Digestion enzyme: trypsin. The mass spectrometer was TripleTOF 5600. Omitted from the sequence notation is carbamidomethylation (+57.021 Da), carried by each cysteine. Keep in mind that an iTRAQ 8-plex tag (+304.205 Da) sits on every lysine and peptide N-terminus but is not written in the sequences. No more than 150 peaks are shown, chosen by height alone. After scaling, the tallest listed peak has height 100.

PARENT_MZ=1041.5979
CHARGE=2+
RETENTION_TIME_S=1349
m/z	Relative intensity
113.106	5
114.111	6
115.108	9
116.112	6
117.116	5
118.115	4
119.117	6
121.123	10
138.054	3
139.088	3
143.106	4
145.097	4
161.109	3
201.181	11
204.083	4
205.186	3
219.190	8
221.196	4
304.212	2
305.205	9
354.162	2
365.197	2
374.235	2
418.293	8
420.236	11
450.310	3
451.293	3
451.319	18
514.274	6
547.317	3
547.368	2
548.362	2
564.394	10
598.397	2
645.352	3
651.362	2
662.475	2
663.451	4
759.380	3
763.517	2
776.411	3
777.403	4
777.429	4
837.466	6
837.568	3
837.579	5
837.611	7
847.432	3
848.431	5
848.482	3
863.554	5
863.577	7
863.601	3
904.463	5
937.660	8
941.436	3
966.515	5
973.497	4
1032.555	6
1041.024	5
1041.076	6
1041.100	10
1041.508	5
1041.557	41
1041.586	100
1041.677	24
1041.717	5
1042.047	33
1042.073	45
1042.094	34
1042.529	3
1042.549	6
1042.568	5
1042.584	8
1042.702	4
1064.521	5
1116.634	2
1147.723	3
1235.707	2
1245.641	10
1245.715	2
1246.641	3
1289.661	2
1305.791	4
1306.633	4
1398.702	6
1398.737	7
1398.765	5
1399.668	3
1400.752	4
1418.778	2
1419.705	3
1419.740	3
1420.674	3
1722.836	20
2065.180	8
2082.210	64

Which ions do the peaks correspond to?
451.32 y1+
564.39 y2+
1305.79 y9+
418.29 b1+
777.43 b4+
848.48 b5+
1064.52 b7+
1306.63 b9+
1419.74 b10+
547.37 y2-NH3+
113.11 tag reporter
114.11 tag reporter
115.11 tag reporter
116.11 tag reporter
117.12 tag reporter
118.12 tag reporter
119.12 tag reporter
121.12 tag reporter

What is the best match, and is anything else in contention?
1) LETEASENQIVLK (confident)

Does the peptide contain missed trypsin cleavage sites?
Missed cleavages: none.

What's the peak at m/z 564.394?
At m/z 564.394 the ion is y2+, which denotes the last 2 residues (LK), charge 1+.

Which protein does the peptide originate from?
WEB family protein (Ahy_A05g024893, A0A445D6Z3), residues 278 to 290 (shared; other genes: 1).